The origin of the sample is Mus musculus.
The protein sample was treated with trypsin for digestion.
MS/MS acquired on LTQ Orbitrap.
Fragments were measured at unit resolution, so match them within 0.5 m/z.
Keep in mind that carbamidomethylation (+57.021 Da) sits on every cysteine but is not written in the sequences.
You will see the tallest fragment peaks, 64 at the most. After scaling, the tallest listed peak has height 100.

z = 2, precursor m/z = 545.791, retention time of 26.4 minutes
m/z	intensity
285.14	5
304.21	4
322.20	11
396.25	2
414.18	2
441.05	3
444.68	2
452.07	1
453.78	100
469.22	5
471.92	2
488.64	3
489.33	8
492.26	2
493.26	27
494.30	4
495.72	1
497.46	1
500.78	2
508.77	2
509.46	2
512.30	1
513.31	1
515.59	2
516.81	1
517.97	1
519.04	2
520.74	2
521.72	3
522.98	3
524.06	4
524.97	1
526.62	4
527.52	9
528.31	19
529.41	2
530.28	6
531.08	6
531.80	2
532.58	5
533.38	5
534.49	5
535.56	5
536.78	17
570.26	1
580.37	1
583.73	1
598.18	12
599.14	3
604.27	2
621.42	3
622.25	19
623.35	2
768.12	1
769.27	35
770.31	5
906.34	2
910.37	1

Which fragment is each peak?
304.21,b3-H2O+
322.20,b3+
396.25,y3+
453.78,y7++
469.22,b4+
489.33,y8++
493.26,y4+
494.30,y4+ isotope
536.78,prec-H2O++
598.18,b5+
599.14,b5+ isotope
622.25,y5+
623.35,y5+ isotope
769.27,y6+
770.31,y6+ isotope

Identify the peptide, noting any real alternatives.
  LAHFEPSQR[Label:13C(6)] (prob. 0.99)